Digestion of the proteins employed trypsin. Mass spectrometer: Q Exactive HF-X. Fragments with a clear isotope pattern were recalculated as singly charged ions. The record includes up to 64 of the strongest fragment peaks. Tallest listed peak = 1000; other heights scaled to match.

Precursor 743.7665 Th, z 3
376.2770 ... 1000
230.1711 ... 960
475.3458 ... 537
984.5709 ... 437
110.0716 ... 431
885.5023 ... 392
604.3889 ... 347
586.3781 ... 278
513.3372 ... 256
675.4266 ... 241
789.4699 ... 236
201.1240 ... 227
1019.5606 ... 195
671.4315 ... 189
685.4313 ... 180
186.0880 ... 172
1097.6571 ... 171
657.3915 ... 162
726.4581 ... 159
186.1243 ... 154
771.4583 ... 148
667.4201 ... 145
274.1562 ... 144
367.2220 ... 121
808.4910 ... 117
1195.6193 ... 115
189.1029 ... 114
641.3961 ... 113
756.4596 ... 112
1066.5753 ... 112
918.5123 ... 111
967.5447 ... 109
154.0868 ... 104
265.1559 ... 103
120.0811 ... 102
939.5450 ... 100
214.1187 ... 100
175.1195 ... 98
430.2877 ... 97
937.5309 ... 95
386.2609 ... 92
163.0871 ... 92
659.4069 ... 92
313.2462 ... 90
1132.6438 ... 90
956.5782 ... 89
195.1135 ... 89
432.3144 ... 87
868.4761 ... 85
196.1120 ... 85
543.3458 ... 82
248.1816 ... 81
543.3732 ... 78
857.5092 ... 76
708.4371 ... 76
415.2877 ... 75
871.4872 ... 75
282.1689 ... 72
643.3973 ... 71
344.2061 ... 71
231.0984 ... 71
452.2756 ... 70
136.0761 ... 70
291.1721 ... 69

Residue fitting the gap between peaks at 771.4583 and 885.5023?
The residue matching the gap of 114.0440 is asparagine (N), residue mass 114.0429.

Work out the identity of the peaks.
376.28  y1 +K[TMT6plex]
475.35  y2 +V
604.39  y3 +E
675.43  y4 +A
789.47  y5 +N
918.51  y6 +E
1019.56  y7 +T
1132.64  y8 +L
586.38  b3 +DIK[TMT6plex]
643.40  b4 +G
771.46  b5 +Q
885.50  b6 +N
984.57  b7 +V
1097.66  b8 +L
868.48  b6-17
967.54  b7-17
201.12  a2
857.51  a6
956.58  a7
186.09  GQ internal
186.12  NV-28 internal
214.12  NV internal
231.10  TE internal
415.29  K[TMT6plex]G internal
543.35  K[TMT6plex]GQ internal
657.39  K[TMT6plex]GQN internal
230.17  cleaved tag

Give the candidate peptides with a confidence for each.
DIK[TMT6plex]GQNVLLTENAEVK[TMT6plex] 99%

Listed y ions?
y1, y2, y3, y4, y5, y6, y7 and y8.

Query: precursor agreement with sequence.
A theoretical m/z of 743.7667 puts the error at -0.2 ppm.